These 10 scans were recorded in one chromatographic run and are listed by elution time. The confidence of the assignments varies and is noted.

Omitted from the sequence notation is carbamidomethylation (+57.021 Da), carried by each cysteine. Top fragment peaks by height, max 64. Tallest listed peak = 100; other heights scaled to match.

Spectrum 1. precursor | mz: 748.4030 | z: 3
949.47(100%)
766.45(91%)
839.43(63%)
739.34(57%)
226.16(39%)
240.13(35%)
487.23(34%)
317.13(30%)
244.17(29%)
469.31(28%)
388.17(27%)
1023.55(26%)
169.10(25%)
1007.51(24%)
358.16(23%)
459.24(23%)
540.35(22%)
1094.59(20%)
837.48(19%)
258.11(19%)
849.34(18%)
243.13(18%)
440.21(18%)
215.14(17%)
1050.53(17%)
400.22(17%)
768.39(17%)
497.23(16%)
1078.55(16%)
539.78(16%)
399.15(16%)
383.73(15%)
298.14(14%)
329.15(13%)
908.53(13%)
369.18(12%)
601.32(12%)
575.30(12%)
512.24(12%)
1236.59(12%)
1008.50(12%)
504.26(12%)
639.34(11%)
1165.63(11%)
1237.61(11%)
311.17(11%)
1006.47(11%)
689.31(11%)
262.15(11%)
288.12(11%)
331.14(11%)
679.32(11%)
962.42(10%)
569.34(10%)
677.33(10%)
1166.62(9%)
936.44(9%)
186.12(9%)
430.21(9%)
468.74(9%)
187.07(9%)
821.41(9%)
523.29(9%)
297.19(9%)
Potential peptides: no peptide assigned

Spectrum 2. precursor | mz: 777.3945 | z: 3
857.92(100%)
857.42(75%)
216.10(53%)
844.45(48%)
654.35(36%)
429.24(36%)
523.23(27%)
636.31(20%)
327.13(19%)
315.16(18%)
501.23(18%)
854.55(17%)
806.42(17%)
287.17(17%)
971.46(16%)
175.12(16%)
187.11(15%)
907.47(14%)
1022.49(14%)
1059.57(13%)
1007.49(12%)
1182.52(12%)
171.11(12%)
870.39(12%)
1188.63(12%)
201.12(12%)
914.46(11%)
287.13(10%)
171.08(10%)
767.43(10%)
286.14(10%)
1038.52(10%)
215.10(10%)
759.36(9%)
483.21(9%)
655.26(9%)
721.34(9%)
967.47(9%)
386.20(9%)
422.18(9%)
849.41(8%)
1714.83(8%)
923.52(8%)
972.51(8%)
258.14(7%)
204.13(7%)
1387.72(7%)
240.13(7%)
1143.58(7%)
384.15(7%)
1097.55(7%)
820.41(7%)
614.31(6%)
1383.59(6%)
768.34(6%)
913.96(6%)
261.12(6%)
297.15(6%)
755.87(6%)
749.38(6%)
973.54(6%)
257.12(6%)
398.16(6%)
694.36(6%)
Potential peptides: none found

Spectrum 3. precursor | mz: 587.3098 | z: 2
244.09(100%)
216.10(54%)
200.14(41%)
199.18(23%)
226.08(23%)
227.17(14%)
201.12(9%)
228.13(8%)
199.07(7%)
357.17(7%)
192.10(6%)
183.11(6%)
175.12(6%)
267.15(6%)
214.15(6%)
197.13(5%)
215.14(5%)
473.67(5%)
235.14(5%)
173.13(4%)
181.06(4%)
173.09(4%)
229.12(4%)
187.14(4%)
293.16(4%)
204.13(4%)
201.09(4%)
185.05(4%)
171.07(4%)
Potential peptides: unknown

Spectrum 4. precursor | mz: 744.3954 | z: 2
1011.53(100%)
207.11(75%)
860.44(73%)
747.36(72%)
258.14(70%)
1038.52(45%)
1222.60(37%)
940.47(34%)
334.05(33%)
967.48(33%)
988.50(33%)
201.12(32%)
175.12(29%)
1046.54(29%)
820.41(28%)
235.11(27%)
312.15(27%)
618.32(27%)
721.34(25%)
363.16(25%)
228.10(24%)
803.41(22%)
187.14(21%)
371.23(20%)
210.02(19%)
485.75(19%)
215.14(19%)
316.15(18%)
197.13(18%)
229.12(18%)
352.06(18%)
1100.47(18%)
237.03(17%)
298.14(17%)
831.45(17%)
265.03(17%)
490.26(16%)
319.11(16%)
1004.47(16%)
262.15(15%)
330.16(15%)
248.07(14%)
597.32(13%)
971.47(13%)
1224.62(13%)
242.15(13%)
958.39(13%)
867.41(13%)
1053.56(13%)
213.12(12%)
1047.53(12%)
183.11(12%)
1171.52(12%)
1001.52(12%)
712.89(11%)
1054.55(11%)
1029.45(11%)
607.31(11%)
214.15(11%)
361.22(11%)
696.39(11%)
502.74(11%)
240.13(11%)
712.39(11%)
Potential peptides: no reliable match

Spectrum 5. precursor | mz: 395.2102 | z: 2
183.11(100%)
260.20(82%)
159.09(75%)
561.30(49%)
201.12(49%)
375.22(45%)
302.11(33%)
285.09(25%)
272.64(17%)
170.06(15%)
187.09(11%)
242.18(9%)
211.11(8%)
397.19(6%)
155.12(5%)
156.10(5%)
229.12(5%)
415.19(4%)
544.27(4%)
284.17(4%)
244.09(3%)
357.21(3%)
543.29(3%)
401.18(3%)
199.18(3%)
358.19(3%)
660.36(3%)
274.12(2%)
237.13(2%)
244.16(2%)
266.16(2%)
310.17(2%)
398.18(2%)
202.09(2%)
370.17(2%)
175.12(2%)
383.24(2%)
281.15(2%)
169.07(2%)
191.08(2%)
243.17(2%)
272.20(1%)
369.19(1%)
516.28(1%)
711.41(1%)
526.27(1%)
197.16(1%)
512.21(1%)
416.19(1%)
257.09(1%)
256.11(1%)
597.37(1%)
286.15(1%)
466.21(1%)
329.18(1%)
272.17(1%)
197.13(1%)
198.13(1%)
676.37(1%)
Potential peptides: no peptide assigned

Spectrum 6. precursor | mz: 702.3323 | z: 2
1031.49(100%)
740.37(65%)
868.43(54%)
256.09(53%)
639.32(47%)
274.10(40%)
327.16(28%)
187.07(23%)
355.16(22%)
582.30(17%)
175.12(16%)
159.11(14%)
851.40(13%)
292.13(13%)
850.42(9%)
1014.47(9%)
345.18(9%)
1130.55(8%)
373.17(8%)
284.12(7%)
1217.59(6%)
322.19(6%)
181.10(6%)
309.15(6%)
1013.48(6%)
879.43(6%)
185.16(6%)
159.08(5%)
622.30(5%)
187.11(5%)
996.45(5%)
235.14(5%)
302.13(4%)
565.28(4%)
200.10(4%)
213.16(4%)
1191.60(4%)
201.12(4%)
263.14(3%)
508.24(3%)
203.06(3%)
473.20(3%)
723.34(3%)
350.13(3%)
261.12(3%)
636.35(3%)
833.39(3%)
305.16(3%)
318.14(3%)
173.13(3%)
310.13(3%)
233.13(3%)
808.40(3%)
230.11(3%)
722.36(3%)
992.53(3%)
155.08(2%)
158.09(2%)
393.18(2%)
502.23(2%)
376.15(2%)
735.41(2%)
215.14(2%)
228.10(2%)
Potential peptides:
- ADSVYQTGPYFR, 0.99
Modifications: none
Chemical formula: C64H90N16O20
Intensity explained: 83%
Order taken from the database: A1-D2, P9-Y10
What each peak is:
155.08  int GP
158.09  y1-NH3
159.08  a2
159.11  int SV-CO
175.12  y1
187.07  b2
187.11  int SV
203.06  int DS
230.11  int QT
233.13  int PY-CO
235.14  int VY-CO
256.09  b3-H2O
261.12  int PY
263.14  int VY
274.10  b3
284.12  int DSV-H2O
292.13  int YQ
302.13  int DSV
305.16  y2-NH3
318.14  int GPY
322.19  y2
345.18  a4
355.16  b4-H2O
373.17  b4
565.28  y4-NH3
582.30  y4
622.30  y5-NH3
639.32  y5
722.36  y6-H2O
723.34  y6-NH3
740.37  y6
850.42  y7-H2O
851.40  y7-NH3
868.43  y7
1013.48  y8-H2O
1031.49  y8
1130.55  y9
1217.59  y10

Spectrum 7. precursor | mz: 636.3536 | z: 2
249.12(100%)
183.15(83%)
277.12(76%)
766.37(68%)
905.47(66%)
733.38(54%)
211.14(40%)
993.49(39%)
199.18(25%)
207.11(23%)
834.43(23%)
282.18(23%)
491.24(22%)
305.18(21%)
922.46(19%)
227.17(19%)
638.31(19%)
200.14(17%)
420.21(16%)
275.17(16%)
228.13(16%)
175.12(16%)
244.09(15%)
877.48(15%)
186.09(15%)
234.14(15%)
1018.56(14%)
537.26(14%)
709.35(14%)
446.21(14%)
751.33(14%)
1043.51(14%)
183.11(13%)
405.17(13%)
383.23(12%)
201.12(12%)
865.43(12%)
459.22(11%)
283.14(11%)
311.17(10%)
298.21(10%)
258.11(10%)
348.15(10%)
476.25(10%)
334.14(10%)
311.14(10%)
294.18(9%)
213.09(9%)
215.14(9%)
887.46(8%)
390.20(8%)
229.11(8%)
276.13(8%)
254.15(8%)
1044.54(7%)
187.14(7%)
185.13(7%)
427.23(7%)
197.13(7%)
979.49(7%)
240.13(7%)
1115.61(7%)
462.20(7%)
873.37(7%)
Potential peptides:
- GVPIATPVFDGAK, 0.99
Modifications: none
Chemical formula: C59H94N14O17
Intensity explained: 20%
Order taken from the database: G1-V2, P7-V8, G11-K13
What each peak is:
200.14  y2-H2O
201.12  y2-NH3
254.15  b3
275.17  y3
390.20  y4
537.26  y5
733.38  y7
834.43  y8
887.46  y9-H2O
905.47  y9
1018.56  y10
1115.61  y11

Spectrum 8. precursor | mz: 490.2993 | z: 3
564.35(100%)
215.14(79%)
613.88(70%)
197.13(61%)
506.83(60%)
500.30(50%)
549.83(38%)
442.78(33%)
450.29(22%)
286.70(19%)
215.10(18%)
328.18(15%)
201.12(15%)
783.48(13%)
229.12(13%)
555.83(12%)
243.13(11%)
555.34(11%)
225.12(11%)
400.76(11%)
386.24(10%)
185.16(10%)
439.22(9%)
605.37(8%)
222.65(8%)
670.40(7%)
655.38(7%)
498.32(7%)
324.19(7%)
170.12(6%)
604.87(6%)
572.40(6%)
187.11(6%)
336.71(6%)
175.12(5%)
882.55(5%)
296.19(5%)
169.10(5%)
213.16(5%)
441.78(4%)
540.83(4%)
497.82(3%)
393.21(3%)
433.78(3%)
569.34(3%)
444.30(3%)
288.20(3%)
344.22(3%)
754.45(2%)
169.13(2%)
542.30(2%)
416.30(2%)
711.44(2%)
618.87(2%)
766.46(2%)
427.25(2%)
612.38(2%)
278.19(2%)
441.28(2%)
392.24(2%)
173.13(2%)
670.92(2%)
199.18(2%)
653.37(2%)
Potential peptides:
- EIVDLVLDRIRK, 0.99
Modifications: none
Chemical formula: C65H117N19O19
Intensity explained: 68%
Order taken from the database: E1-I2, I10-K12
What each peak is:
185.16  int IV-CO
187.11  int VD-CO
201.12  int DL-CO
213.16  int IV
215.10  int VD
215.14  a2
225.12  b2-H2O
229.12  int DL
243.13  b2
278.19  y4-NH3^2
286.70  y4^2
324.19  b3-H2O
328.18  int IVD
344.22  y5^2
392.24  y6-NH3^2
400.76  y6^2
416.30  y3
427.25  int VDLV
439.22  b4-H2O
441.78  y7-NH3^2
450.29  y7^2
497.82  y8-H2O^2
498.32  y8-NH3^2
506.83  y8^2
555.34  y9-H2O^2
555.83  y9-NH3^2
564.35  y9^2
572.40  y4
604.87  y10-H2O^2
605.37  y10-NH3^2
613.88  y10^2
653.37  b11-NH3^2
670.40  y5-NH3
783.48  y6-NH3
882.55  y7-NH3

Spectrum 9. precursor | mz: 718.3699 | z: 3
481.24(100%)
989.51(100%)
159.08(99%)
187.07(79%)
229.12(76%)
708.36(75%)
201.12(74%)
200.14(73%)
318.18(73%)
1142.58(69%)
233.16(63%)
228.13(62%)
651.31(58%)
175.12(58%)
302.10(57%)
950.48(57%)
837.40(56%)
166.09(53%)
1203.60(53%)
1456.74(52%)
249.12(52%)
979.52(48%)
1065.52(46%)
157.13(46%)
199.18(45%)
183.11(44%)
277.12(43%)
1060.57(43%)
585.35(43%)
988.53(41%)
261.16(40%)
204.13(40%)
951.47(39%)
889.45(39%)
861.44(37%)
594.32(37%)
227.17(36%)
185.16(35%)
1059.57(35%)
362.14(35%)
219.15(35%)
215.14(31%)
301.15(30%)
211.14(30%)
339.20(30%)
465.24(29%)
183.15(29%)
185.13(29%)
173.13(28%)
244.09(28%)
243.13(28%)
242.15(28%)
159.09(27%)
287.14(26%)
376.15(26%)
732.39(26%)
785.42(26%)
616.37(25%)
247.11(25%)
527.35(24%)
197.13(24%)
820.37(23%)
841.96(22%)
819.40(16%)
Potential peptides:
- GEDLVHPIQVDLENLYNGK, 0.99
Modifications: none
Chemical formula: C95H149N25O32
Intensity explained: 38%
Order taken from the database: G1-E2, L4-H6, P7-I8, G18-K19
What each peak is:
159.08  a2
187.07  b2
204.13  y2
301.15  y3-NH3
302.10  b3
318.18  y3
339.20  int PIQ
465.24  int DLVH
481.24  y4
594.32  y5
651.31  b6
708.36  y6
819.40  y7-H2O
820.37  y7-NH3
837.40  y7
861.44  b8
950.48  y8
989.51  b9
1065.52  y9
1203.60  b11

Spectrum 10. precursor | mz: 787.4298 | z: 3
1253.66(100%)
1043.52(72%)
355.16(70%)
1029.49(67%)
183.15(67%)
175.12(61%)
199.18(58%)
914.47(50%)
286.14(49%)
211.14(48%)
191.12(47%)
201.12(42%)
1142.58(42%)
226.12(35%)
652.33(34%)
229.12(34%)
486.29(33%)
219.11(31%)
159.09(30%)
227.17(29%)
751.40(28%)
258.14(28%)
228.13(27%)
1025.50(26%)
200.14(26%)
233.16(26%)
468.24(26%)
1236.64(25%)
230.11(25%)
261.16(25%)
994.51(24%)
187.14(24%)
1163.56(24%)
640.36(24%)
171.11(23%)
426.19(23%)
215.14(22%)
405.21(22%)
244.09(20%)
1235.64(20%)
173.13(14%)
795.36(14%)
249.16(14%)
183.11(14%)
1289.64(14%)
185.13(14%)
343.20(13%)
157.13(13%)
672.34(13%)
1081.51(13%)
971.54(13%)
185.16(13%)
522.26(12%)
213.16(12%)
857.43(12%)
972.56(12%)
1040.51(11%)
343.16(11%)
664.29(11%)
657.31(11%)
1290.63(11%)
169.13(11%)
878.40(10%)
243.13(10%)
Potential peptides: unidentified

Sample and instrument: For digestion, trypsin was used. Measurements were performed with Q Exactive as the instrument.